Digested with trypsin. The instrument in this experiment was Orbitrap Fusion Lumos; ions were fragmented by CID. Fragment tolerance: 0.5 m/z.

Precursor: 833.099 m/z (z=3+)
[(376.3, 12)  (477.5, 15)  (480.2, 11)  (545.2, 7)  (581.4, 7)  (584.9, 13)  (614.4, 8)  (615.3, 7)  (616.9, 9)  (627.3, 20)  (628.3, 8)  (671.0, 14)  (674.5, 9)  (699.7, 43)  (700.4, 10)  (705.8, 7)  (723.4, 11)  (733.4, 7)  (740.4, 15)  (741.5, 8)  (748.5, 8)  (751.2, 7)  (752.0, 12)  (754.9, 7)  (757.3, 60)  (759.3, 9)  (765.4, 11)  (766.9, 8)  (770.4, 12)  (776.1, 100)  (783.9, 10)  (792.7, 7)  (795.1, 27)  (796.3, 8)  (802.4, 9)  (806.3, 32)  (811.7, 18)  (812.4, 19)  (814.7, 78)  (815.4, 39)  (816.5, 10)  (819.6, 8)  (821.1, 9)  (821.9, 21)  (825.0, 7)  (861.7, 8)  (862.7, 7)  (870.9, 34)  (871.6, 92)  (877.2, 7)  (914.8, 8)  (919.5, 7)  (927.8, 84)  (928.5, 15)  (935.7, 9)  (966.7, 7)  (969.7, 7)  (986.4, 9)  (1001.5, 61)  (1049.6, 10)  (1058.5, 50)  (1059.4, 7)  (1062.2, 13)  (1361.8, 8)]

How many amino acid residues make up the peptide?
Length: 21 residues.

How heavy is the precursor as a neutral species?
The calculation (m/z − 1.00728) × 3 returns 2496.275 Da.

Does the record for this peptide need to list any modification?
Yes. The peptide carries the following: oxidation on M6 and a TMT 6/10/11-plex tag on K21.

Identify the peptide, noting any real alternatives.
  DGPLNM[Oxidation]ILDDGGDLTNLIHTK[TMT6plex] | secure, 99%

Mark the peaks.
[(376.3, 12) [y1]  (477.5, 15) [y2]  (480.2, 11) [b5-NH3]  (545.2, 7) [?]  (581.4, 7) [?]  (584.9, 13) [y8 2+]  (614.4, 8) [y3]  (615.3, 7) [?]  (616.9, 9) [?]  (627.3, 20) [b6-NH3]  (628.3, 8) [b6-NH3 isotope]  (671.0, 14) [y10 2+]  (674.5, 9) [?]  (699.7, 43) [y11 2+]  (700.4, 10) [?]  (705.8, 7) [y17 3+]  (723.4, 11) [?]  (733.4, 7) [?]  (740.4, 15) [b7-NH3]  (741.5, 8) [b7-NH3 isotope]  (748.5, 8) [?]  (751.2, 7) [?]  (752.0, 12) [?]  (754.9, 7) [?]  (757.3, 60) [y12 2+ or b7]  (759.3, 9) [?]  (765.4, 11) [?]  (766.9, 8) [?]  (770.4, 12) [?]  (776.1, 100) [y19 3+]  (783.9, 10) [?]  (792.7, 7) [?]  (795.1, 27) [y20 3+]  (796.3, 8) [?]  (802.4, 9) [?]  (806.3, 32) [?]  (811.7, 18) [?]  (812.4, 19) [?]  (814.7, 78) [y13 2+]  (815.4, 39) [?]  (816.5, 10) [?]  (819.6, 8) [?]  (821.1, 9) [?]  (821.9, 21) [?]  (825.0, 7) [?]  (861.7, 8) [?]  (862.7, 7) [?]  (870.9, 34) [y14 2+]  (871.6, 92) [?]  (877.2, 7) [b17-H2O 2+]  (914.8, 8) [?]  (919.5, 7) [?]  (927.8, 84) [y15 2+]  (928.5, 15) [?]  (935.7, 9) [?]  (966.7, 7) [?]  (969.7, 7) [?]  (986.4, 9) [?]  (1001.5, 61) [y16 2+]  (1049.6, 10) [?]  (1058.5, 50) [y17 2+]  (1059.4, 7) [?]  (1062.2, 13) [?]  (1361.8, 8) [?]]

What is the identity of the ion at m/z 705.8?
The signal at m/z 705.8 corresponds to y17 3+, namely the last 17 residues (NMILDDGGDLTNLIHTK), charge 3+.